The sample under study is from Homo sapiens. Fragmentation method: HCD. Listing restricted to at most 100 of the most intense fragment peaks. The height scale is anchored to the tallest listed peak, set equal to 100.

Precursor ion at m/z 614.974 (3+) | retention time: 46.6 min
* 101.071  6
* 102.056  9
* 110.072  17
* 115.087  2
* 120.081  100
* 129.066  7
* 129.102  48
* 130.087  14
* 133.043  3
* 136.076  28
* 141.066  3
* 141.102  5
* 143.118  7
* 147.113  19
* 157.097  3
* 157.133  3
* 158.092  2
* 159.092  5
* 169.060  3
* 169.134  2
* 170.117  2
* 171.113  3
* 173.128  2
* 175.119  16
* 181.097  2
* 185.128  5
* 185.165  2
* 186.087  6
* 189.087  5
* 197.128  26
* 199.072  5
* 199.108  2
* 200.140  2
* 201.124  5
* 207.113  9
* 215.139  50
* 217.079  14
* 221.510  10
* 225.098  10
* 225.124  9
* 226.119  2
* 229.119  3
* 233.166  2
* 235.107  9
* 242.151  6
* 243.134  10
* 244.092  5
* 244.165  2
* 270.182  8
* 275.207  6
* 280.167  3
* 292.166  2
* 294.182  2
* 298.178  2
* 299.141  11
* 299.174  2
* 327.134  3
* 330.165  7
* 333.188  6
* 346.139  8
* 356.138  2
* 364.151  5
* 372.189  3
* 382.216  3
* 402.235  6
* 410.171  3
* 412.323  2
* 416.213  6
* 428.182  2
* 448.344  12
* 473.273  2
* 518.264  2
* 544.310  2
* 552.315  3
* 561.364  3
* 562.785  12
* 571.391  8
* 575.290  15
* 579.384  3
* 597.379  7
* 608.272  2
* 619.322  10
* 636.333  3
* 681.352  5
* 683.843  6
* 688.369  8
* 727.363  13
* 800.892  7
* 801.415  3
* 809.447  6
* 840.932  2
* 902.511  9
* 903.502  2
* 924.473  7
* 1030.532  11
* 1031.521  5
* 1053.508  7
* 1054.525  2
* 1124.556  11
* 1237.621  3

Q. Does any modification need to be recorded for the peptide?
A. No modifications to list.

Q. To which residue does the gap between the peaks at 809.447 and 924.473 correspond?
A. The residue mass of aspartate (D) is 115.027, which matches the gap of 115.026.

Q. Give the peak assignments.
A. imm F 120.081; a2 215.139; y1-H2O 129.102; imm Y 136.076; y1 147.113; int. SE 217.079; y1-NH3 130.087; y12^2 727.363; y9^2 562.785; y9 1124.556; y10^2 619.322; b2 243.134; int. FS 235.107; a1 102.056; int. FS-CO 207.113; b2-H2O 225.124; int. FSE-H2O 346.139; y13^2 800.892; y7 924.473; int. SEL 330.165; y8 1053.508; y6 809.447; y2 275.207; y11^2 683.843; int. SE-CO 189.087; y5 681.352; int. FSE 364.151; int. EN 244.092; int. SE-H2O 199.072; int. LA 185.128; int. LA-CO 157.133; b3-H2O 372.189; y10 1237.621; y4 552.315; int. YK 292.166; y8-H2O^2 518.264

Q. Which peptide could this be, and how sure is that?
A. ELFSELAEDKENYKK (99%)

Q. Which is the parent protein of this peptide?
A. Heat shock protein HSP 90-beta (HSP90AB1, P08238), residues 414 to 428.

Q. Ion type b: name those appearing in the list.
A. b2.